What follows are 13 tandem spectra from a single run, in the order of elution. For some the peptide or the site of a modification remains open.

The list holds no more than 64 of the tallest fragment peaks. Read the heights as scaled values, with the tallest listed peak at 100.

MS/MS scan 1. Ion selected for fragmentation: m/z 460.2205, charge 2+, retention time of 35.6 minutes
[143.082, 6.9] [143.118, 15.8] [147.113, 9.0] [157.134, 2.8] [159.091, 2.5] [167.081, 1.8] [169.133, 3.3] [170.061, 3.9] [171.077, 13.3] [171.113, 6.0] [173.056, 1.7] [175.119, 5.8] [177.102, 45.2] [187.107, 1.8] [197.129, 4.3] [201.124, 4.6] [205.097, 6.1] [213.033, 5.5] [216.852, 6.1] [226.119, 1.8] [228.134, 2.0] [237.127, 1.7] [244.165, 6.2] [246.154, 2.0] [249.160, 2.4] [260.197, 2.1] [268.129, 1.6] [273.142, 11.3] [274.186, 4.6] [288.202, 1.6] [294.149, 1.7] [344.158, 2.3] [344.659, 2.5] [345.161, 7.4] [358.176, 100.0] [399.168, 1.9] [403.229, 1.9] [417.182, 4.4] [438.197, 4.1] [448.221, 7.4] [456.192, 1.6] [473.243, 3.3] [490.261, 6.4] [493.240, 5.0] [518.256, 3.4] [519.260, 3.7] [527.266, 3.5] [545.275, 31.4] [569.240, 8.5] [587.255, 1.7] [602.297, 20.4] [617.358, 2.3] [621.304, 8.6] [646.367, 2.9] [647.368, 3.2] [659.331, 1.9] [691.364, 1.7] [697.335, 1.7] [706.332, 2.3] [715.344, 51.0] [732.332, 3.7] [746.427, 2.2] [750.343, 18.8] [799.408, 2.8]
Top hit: GFP(ox)GPPGM(ox)K
Match confidence: 45%
Next best: GFP(ox)GPP(ox)GMK, 30%
Too few site-determining ions to place the modification firmly.
Annotated peaks (top candidate):
y1 +K: 147.113
y2 +M(ox): 294.149
y4 +PG: 448.221
y5 +P: 545.275
y5++: 273.142
y6 +G: 602.297
y7 +P(ox): 715.344
y7++: 358.176
b2 +GF: 205.097
a2: 177.102
internal P(ox)G-CO: 143.082
internal P(ox)G: 171.077
internal P(ox)GP: 268.129
internal PPGM(ox): 399.168
internal P(ox)GPPGM(ox): 569.240

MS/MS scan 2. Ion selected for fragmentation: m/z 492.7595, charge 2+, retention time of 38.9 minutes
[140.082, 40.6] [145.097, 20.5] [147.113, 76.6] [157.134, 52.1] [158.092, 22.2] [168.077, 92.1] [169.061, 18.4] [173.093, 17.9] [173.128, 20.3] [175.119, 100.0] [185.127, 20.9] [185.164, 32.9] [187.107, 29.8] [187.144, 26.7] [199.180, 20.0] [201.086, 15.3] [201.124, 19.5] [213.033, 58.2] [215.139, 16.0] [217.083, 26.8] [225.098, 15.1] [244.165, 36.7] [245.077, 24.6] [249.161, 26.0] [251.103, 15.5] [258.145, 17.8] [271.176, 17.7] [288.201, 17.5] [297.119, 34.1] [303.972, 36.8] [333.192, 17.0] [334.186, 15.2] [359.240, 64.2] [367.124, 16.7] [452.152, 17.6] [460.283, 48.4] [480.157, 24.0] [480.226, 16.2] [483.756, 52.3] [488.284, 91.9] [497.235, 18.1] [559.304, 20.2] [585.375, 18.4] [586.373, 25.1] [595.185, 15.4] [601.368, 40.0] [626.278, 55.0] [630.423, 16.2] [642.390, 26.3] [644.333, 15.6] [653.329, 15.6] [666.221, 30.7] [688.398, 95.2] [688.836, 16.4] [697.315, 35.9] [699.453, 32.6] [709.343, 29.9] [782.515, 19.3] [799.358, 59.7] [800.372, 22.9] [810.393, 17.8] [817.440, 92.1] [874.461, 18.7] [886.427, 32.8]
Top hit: unknown

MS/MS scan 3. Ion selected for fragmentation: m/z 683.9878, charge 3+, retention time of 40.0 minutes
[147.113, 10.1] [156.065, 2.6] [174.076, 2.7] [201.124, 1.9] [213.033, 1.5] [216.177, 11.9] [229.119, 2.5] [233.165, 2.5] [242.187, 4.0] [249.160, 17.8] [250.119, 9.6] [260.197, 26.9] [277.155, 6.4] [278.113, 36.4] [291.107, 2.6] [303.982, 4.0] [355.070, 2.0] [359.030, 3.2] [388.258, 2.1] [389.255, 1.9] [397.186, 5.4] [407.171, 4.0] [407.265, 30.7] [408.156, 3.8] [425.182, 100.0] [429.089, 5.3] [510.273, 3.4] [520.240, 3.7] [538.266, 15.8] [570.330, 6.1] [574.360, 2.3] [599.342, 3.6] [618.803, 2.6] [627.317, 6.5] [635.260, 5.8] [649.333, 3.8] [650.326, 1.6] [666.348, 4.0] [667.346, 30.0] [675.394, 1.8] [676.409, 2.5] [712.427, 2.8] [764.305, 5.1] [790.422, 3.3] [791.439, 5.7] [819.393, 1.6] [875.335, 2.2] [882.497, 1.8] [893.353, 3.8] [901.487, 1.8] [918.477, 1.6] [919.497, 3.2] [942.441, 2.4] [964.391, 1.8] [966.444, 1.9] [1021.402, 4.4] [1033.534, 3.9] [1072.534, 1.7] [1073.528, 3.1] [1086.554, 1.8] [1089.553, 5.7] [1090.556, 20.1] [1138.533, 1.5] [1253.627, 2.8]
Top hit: KLEEVLSTEGAEEN(deam)GNSDK
Match confidence: 85%
Annotated peaks:
y1 +K: 147.113
y5: 520.240
y6 +N(deam): 635.260
y7 +E: 764.305
y8 +E: 893.353
y9 +A: 964.391
y10 +G: 1021.402
b2 +KL: 242.187
b5 +EEV: 599.342
b6 +L: 712.427
b10: 1086.554
y8-H2O: 875.335
b8-H2O: 882.497

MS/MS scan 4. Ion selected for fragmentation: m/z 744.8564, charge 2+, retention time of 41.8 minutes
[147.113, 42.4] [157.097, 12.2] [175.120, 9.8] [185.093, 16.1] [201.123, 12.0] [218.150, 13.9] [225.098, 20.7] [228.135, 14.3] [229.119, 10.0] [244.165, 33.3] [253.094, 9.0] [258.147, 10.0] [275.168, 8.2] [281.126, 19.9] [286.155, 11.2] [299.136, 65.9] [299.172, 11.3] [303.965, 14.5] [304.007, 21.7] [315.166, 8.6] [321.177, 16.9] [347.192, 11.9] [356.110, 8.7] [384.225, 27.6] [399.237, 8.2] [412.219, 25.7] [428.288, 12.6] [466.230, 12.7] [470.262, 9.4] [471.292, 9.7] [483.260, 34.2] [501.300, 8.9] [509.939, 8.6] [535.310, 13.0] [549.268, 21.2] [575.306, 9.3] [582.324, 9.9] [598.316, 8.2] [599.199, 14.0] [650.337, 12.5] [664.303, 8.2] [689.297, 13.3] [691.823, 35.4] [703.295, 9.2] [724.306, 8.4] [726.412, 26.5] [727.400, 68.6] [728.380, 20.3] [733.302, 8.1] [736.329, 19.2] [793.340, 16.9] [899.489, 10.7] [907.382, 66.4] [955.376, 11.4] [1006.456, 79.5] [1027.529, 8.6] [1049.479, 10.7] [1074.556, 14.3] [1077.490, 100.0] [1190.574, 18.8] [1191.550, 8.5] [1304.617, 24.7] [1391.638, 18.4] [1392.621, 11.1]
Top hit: PSNLAVNEDC(cam)ELK
Match confidence: 99%
Annotated peaks:
y1 +K: 147.113
y4 +C(cam)EL: 549.268
y5 +D: 664.303
y6 +E: 793.340
y7 +N: 907.382
y8 +V: 1006.456
y9 +A: 1077.490
y10 +L: 1190.574
y11 +N: 1304.617
y12 +S: 1391.638
b2 +PS: 185.093
b3 +N: 299.136
b4 +L: 412.219
b5 +A: 483.260
b6 +V: 582.324
b3-H2O: 281.126
b5-NH3: 466.230
a2: 157.097
a4: 384.225
internal NL: 228.135
internal NLA: 299.172
internal SNL: 315.166

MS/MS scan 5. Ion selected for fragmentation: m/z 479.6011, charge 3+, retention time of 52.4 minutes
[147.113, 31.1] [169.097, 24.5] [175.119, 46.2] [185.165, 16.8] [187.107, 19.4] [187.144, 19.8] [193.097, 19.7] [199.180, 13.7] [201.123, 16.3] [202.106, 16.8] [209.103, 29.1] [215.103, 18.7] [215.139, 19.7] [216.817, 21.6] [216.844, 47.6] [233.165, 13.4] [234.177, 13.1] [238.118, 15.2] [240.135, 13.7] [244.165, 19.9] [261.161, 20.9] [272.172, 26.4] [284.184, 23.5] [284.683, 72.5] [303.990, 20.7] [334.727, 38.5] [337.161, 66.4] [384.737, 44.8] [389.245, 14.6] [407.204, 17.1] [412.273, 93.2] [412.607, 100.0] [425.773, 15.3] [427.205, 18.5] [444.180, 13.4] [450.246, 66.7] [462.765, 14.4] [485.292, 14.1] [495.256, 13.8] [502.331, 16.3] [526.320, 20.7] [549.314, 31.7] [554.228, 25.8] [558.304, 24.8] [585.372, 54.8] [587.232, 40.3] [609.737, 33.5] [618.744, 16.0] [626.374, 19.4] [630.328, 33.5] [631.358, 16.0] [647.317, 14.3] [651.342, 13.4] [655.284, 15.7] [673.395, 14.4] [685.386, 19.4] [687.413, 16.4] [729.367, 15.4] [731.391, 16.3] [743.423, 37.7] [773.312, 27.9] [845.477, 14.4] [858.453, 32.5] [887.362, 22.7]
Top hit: PAAPSAPGTGQLTLR
Match confidence: 85%
Annotated peaks:
y1 +R: 175.119
y3 +TL: 389.245
y4 +L: 502.331
y6 +GQ: 687.413
y8 +GT: 845.477
b2 +PA: 169.097
b3 +A: 240.135
b6 +PSA: 495.256
y9-H2O++: 462.765

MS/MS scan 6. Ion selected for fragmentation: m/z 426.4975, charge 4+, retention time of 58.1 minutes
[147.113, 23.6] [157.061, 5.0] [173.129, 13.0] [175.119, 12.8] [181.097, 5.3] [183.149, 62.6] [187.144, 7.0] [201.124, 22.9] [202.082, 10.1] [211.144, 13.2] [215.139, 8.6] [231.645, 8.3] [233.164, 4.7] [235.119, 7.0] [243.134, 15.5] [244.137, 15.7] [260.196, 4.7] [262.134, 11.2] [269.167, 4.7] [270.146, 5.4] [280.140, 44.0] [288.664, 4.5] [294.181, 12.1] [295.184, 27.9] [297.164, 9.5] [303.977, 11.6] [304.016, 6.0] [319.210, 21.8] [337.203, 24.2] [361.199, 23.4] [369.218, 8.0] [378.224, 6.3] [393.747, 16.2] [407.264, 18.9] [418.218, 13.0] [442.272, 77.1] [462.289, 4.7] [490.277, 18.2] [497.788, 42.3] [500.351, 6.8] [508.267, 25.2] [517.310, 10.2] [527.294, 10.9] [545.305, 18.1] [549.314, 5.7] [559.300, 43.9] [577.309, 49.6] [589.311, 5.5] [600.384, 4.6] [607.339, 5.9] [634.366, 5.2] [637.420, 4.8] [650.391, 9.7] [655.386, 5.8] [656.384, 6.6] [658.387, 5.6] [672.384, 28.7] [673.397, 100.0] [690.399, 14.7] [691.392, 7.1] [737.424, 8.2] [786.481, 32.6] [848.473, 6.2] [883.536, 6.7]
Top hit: AAHPLSIEPIGVRVDK at M+1
Match confidence: 99%
Annotated peaks:
y1 +K: 147.113
y4 +RVD: 517.310
y6 +GV: 673.397
y6++: 337.203
y7 +I: 786.481
y7++: 393.747
y8 +P: 883.536
y8++: 442.272
y8+++: 295.184
b3 +AAH: 280.140
b5 +PL: 490.277
b6 +S: 577.309
b7 +I: 690.399
y6-H2O: 655.386
y9-H2O++: 497.788
b6-H2O: 559.300
b7-H2O: 672.384
a6: 549.314
internal LS-CO: 173.129
internal PL-CO: 183.149
internal LS: 201.124
internal PL: 211.144
internal IE-CO: 215.139
internal HP: 235.119
internal IE: 243.134
y6-H2O M+1: 656.384

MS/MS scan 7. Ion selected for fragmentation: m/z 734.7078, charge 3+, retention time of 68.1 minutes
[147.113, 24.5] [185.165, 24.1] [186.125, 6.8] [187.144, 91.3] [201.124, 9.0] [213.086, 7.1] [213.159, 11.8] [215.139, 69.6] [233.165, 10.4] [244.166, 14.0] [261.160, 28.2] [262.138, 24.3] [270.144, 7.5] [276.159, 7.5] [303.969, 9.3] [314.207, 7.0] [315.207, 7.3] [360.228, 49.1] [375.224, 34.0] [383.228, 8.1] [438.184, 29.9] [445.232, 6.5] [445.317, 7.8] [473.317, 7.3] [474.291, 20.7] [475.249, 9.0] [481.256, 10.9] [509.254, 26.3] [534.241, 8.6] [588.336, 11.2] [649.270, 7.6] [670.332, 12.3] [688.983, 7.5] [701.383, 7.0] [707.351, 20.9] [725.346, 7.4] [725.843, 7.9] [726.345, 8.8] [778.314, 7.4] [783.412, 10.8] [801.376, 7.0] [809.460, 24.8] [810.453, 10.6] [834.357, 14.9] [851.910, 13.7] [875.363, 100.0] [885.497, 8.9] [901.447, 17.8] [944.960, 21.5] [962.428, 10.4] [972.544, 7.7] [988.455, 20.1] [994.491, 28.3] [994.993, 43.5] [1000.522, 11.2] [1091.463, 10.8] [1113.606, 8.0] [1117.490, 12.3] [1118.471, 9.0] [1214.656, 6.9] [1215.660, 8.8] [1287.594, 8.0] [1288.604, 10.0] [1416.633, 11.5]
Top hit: TLVSVTK(cam)EGLELPEDEEEK
Match confidence: 90%
Annotated peaks:
y1 +K: 147.113
y2 +E: 276.159
y4 +EE: 534.241
y5 +D: 649.270
y6 +E: 778.314
y7 +P: 875.363
y7++: 438.184
y8 +L: 988.455
y9 +E: 1117.490
y11 +GL: 1287.594
y12 +E: 1416.633
y13++ +K(cam): 801.376
y14++ +T: 851.910
y15++ +V: 901.447
y16++ +S: 944.960
y17++ +V: 994.491
b2 +TL: 215.139
b3 +V: 314.207
b9: 972.544
b11 +LE: 1214.656
b4-H2O: 383.228
a2: 187.144
internal LV-CO: 185.165
internal VT: 201.124
internal LV: 213.159
y17++ M+1: 994.993
b11 M+1: 1215.660
y11 M+1: 1288.604

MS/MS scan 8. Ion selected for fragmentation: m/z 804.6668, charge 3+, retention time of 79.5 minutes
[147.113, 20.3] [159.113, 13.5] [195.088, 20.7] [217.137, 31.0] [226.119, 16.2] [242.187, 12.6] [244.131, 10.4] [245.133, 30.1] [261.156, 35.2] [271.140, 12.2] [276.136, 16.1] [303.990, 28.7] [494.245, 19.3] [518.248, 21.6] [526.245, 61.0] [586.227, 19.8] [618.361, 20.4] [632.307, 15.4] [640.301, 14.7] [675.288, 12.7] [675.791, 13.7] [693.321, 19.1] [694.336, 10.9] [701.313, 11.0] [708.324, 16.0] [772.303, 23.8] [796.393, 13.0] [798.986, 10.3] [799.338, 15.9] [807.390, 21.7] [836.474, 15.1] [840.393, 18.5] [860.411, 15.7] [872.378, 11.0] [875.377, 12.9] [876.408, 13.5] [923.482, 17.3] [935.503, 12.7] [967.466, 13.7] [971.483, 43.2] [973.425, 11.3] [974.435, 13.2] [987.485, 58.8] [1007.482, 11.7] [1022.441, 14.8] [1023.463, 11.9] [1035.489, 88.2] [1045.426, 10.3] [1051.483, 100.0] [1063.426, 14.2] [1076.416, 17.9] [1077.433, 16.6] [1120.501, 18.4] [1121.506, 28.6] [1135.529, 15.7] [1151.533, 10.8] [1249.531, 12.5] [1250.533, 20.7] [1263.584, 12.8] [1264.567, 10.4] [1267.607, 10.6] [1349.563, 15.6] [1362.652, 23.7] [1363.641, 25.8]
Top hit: HGFDEWFGSPN(deam)C(cam)HFGPYDNK
Match confidence: 85%
Annotated peaks:
y1 +K: 147.113
y2 +N: 261.156
y6: 693.321
y7 +F: 840.393
y11: 1349.563
y11++: 675.288
b2 +HG: 195.088
b5 +FDE: 586.227
b6 +W: 772.303
b9 +FGS: 1063.426
b18++: 1076.416
y2-NH3: 244.131
b9-H2O: 1045.426
parent-NH3+++: 798.986
y11++ M+1: 675.791

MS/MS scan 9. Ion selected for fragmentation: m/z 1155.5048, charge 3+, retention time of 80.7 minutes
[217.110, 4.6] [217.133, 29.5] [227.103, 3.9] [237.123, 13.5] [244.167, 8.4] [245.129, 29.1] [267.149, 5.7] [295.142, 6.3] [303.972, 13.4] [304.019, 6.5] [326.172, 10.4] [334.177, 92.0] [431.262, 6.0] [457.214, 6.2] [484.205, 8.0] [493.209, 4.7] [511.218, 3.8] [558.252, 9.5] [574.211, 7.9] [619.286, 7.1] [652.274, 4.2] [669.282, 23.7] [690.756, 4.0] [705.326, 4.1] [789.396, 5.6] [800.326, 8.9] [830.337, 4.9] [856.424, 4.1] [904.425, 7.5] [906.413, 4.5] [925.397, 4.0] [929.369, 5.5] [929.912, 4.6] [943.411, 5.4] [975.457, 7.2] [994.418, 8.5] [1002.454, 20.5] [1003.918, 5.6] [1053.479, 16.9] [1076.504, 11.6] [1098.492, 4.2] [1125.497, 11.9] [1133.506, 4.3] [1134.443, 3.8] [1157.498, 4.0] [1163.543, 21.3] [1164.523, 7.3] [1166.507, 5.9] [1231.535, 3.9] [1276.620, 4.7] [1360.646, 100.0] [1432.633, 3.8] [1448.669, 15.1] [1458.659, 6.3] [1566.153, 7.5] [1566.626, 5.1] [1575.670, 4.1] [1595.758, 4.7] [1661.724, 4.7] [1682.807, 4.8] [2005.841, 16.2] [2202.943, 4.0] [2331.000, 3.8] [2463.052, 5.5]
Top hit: TGGEGGDGSNVREQFASN(deam)IEPVEMPEAGEGQPFA
Match confidence: 20%
Next best: TGGEGGDGSN(deam)VREQFASNIEPVEMPEAGEGQPFA, 20%; TGGEGGDGSNVREQ(deam)FASNIEPVEMPEAGEGQPFA, 5%
Too few site-determining ions to place the modification firmly.
Annotated peaks (top candidate):
y2 +FA: 237.123
y3 +P: 334.177
y7: 705.326
y10 +PEA: 1002.454
y11 +M: 1133.506
y14 +PVE: 1458.659
b7: 574.211
b20++: 1003.918
b23++ +PVE: 1166.507
b24 +M: 2463.052
b31++: 1566.153
y16-H2O: 1682.807
b23-H2O++: 1157.498
internal EPV: 326.172
internal PVEM: 457.214
internal PEAGE: 484.205

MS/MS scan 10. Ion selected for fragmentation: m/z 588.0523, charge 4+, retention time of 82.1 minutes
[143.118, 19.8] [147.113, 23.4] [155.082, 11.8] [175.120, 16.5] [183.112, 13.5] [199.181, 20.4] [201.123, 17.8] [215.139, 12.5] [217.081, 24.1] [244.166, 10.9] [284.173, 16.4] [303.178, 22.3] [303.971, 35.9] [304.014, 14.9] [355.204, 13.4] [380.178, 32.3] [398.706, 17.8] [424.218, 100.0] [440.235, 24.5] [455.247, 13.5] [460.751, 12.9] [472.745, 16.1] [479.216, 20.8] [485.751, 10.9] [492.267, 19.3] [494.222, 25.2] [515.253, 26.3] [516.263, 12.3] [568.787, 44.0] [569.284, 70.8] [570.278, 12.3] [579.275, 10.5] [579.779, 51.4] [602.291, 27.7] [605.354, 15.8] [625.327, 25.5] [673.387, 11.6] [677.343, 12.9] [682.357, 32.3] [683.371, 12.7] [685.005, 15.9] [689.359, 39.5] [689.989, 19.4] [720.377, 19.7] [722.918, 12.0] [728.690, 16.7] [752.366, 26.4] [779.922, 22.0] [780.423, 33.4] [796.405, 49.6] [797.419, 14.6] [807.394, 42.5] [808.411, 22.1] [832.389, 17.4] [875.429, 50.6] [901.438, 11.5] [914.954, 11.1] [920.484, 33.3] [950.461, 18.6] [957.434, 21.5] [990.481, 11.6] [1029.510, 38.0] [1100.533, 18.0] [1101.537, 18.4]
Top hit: AVE(-h2o)HLDDLPGALSELSDLHAHK
Match confidence: 30%
Next best: AVEHLD(-h2o)DLPGALSELSDLHAHK, 30%; AVEHLDD(-h2o)LPGALSELSDLHAHK, 30%
Too few site-determining ions to place the modification firmly.
Annotated peaks (top candidate):
y1 +K: 147.113
y2 +H: 284.173
y3 +A: 355.204
y4 +H: 492.267
y5 +L: 605.354
y5++: 303.178
y6 +D: 720.377
y8 +LS: 920.484
y8++: 460.751
y10++ +SE: 568.787
y11++ +L: 625.327
y13++ +GA: 689.359
b8: 875.429
b10 +PG: 1029.510
b10++: 515.253
b11 +A: 1100.533
y9-H2O++: 516.263
a2: 143.118
b11 M+1: 1101.537

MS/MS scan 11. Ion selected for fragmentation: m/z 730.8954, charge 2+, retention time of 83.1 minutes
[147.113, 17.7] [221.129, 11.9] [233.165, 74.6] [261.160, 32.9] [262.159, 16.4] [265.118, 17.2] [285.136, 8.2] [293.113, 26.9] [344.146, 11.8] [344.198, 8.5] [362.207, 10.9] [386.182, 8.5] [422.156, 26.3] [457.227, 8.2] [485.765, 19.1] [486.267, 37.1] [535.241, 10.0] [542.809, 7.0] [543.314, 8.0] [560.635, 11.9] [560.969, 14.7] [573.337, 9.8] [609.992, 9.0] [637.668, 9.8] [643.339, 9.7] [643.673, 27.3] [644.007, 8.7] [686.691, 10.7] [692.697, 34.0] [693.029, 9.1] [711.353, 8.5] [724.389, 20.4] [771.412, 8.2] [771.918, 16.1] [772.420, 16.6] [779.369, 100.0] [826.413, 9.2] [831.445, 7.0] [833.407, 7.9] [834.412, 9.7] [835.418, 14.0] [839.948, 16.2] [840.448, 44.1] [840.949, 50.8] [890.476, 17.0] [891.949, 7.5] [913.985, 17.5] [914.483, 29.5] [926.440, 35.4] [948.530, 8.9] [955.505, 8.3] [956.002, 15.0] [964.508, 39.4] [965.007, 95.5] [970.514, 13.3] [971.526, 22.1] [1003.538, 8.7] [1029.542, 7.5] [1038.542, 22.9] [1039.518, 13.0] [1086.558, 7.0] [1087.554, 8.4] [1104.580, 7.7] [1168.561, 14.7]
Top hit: VDELITSAISHFK at M+1
Match confidence: 40%
Annotated peaks:
y1 +K: 147.113
y8: 890.476
y9 +I: 1003.538
b3 +VDE: 344.146
b4 +L: 457.227
b10: 1029.542
y7-H2O: 771.412
y7-H2O M+1: 772.420

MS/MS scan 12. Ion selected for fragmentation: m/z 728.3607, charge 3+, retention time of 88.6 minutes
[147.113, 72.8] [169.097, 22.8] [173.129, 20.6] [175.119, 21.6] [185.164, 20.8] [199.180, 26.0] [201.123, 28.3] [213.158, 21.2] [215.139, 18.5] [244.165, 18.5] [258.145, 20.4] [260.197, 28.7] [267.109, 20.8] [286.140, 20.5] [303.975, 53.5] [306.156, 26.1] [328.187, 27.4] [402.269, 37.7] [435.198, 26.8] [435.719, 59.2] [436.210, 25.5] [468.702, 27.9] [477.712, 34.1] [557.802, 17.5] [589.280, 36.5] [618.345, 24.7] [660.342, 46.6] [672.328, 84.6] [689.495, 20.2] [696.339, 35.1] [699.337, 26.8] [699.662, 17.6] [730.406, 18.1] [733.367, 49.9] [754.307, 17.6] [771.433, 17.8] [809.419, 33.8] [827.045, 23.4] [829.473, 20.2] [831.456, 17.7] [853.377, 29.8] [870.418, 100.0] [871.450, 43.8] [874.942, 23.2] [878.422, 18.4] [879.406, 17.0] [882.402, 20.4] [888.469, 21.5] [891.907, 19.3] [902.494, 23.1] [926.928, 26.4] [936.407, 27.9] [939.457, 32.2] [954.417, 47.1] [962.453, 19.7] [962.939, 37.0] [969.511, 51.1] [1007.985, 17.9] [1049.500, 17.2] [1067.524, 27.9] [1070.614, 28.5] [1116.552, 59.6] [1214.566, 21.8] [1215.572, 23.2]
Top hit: PAHEMGMVTIFVHDTDAALK
Match confidence: 99%
Annotated peaks:
y1 +K: 147.113
y2 +L: 260.197
y4 +AA: 402.269
y6 +TD: 618.345
y7 +D: 733.367
y8 +H: 870.418
y8++: 435.719
y9 +V: 969.511
y10 +F: 1116.552
y15++: 809.419
y16++ +M: 874.942
y17++ +E: 939.457
y18++ +H: 1007.985
y18+++: 672.328
b2 +PA: 169.097
b3 +H: 306.156
b4 +E: 435.198
b7 +MGM: 754.307
b8 +V: 853.377
b9 +T: 954.417
b9++: 477.712
b11 +IF: 1214.566
b17++: 926.928
b18++ +A: 962.453
b9-H2O: 936.407
b9-H2O++: 468.702
b10-H2O: 1049.500
b16-H2O++: 882.402
internal VT-CO: 173.129
internal VT: 201.123
internal TI: 215.139
internal HE: 267.109
b11 M+1: 1215.572

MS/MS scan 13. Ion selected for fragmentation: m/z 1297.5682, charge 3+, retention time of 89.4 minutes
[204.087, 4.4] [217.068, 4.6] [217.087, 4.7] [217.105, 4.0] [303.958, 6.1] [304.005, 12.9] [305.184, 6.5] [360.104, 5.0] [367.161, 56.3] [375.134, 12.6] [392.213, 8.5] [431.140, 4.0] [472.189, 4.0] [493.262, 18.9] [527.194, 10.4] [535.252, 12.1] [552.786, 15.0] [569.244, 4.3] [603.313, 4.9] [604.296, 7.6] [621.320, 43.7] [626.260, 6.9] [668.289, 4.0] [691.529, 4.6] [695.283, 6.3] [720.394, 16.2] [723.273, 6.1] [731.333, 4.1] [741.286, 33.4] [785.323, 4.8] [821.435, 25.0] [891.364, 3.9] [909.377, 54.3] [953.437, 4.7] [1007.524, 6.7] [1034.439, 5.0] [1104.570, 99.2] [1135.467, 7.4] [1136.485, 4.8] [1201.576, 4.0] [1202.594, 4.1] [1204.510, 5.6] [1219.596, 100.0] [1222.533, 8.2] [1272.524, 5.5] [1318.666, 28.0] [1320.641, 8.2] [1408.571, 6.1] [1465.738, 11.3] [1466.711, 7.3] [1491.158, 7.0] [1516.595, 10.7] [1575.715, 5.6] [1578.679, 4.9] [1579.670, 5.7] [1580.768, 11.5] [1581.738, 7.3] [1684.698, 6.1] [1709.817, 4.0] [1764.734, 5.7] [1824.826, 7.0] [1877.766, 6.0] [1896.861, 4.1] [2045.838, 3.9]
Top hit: VDC(cam)PPGDPAPESGEGLDATEADEDFVDPWTVQTSSAK at M+1
Match confidence: 99%
Annotated peaks:
y3 +SAK: 305.184
y4 +S: 392.213
y5 +T: 493.262
y6 +Q: 621.320
y7 +V: 720.394
y8 +T: 821.435
y9 +W: 1007.524
y10 +P: 1104.570
y10++: 552.786
y11 +D: 1219.596
y12 +V: 1318.666
y13 +F: 1465.738
y14 +D: 1580.768
y15 +E: 1709.817
y16 +D: 1824.826
y28++: 1491.158
b3 +VDC(cam): 375.134
b4 +P: 472.189
b5 +P: 569.244
b6 +G: 626.260
b7 +D: 741.286
b9 +PA: 909.377
b11 +PE: 1135.467
b14 +SGE: 1408.571
b16 +GL: 1578.679
b18 +DA: 1764.734
y6-H2O: 603.313
y6-NH3: 604.296
y11-H2O: 1201.576
b7-H2O: 723.273
b9-H2O: 891.364
b12-H2O: 1204.510
internal DED: 360.104
internal PPGD: 367.161
internal ADED: 431.140
internal PPGDPA: 535.252
b16 M+1: 1579.670

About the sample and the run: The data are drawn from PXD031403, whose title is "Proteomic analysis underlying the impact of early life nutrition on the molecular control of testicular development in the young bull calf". The sample material stems from Bos taurus. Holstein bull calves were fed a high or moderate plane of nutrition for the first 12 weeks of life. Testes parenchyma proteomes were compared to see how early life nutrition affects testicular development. Recorded for this sample: material: testes parenchyma. Cleavage enzyme: trypsin. Setup: Q Exactive, HCD.